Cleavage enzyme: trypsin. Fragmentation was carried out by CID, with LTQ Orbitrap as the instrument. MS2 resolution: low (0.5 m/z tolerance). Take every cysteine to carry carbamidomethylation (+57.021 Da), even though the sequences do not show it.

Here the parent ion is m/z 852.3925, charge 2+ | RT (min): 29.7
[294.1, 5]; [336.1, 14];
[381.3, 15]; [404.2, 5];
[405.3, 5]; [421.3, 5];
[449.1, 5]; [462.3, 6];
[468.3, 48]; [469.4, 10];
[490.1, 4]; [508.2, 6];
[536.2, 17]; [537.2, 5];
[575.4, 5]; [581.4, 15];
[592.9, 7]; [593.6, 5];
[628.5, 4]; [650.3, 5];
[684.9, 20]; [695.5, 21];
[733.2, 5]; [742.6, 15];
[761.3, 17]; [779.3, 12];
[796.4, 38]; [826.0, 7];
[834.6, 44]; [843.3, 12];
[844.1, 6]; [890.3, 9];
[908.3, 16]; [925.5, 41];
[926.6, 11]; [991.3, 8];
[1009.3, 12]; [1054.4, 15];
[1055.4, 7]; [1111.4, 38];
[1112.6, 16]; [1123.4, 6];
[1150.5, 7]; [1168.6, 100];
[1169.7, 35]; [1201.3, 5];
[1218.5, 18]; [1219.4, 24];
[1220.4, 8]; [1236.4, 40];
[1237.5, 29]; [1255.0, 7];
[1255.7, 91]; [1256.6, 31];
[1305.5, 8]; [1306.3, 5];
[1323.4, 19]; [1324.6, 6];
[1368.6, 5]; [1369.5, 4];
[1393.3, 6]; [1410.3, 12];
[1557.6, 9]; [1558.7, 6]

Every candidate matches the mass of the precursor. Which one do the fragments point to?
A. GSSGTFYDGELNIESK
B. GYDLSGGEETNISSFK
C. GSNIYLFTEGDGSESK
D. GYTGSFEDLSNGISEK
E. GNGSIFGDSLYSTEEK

GYDLSGGEETNISSFK, candidate B.

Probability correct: 99%
Fragment assignments:
mz,ion
294.1,y2
336.1,b3
381.3,y3
421.3,a4
449.1,b4
468.3,y4
469.4,y4 13C
508.2,a5
536.2,b5
537.2,b5 13C
575.4,b6-18
581.4,y5
628.5,y12(2+)
650.3,b7
684.9,y13(2+)
695.5,y6
742.6,y14(2+)
761.3,b8-18
779.3,b8
796.4,y7
843.3,parent-18(2+)
890.3,b9-18
908.3,b9
925.5,y8
926.6,y8 13C
991.3,b10-18
1009.3,b10
1054.4,y9
1055.4,y9 13C
1111.4,y10
1112.6,y10 13C
1123.4,b11
1150.5,y11-18
1168.6,y11
1169.7,y11 13C
1218.5,b12-18
1219.4,b12-17
1220.4,b12-17 13C
1236.4,b12
1237.5,b12 13C
1255.7,y12
1256.6,y12 13C
1305.5,b13-18
1323.4,b13
1324.6,b13 13C
1368.6,y13
1369.5,y13 13C
1557.6,b15
1558.7,b15 13C